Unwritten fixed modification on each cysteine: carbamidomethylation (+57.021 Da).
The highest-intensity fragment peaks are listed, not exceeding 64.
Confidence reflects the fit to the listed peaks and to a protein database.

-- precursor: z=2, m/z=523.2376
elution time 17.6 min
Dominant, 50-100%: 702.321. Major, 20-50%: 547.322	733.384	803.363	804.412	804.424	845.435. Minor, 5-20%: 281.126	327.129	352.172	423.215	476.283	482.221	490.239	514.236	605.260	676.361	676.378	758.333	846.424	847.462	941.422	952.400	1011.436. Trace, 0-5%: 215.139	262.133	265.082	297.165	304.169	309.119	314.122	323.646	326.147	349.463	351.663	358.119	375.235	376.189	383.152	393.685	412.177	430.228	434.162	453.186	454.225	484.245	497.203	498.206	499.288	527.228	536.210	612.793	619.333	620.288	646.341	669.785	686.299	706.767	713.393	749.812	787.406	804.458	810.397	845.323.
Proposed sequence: NQTPDWER
Confidence in the match: 0.99
Calculated monoisotopic mass: 1044.4625 Da | Precursor mass error: -1.7 ppm | Intensity explained: 30% | Backbone bonds with an ion: 4 of 7 | Species: Caulobacter vibrioides | Observed mass: 1044.461 Da
Explained peaks: 326.147 -> b3-H2O, 327.129 -> b3-NH3, 351.663 -> y5^2, 490.239 -> y3, 514.236 -> p-H2O^2, 605.260 -> y4, 702.321 -> y5, 803.363 -> y6
Another precursor seems to contribute: ELAGEATVTR, 2+, precursor 523.78. Ions: 375.235 -> y3, 476.283 -> y4, 547.322 -> y5, 676.361 -> y6, 733.384 -> y7, 804.424 -> y8

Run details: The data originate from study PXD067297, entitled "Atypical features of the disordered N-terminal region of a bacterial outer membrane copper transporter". In terms of species, the sample is from Caulobacter vibrioides NA1000. Experimental condition: strain: NA1000; medium: PYE. Digest: trypsin. The data come from timsTOF Pro.